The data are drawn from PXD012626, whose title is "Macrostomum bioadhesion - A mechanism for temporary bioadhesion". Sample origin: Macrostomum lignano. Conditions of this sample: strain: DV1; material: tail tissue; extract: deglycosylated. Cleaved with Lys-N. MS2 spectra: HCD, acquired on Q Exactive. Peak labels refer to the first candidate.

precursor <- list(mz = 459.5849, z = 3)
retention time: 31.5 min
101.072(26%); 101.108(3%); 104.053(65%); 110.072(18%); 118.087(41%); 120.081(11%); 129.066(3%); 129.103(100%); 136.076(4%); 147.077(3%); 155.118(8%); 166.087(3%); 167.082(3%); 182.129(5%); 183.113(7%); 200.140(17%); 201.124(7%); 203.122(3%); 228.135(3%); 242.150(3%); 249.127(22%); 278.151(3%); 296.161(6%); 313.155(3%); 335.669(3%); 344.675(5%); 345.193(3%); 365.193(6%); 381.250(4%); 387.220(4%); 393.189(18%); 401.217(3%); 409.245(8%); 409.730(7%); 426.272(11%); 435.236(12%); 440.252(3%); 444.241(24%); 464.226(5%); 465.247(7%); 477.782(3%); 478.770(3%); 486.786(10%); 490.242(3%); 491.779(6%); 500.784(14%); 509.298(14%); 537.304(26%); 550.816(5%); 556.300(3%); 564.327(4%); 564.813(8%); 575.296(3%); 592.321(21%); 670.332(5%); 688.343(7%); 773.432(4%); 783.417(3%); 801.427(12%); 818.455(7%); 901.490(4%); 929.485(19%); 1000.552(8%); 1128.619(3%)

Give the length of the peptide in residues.
Peptide length = 13 residues.

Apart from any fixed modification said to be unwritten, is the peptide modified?
No reportable modification.

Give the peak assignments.
101.072  imm(Q)
101.108  a1
104.053  imm(M)
110.072  imm(H)
118.087  y1
182.129  b2-18
183.113  b2-17
200.140  b2
228.135  b5^2+
242.150  int LQ
249.127  y2
278.151  int PPT-18
296.161  int PPT
345.193  b7^2+
393.189  int PSAH
409.245  int PPTL
435.236  b9-18^2+
440.252  int PTLQ
444.241  b9^2+
490.242  int PSAHP
491.779  b10-18^2+
500.784  b10^2+
537.304  int PPTLQ
556.300  b11-17^2+
564.327  a6
564.813  b11^2+
575.296  b6-17
592.321  b6
1000.552  b10
1128.619  b11

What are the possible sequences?
KAPSAHPPTLQMV (near certain, 99%)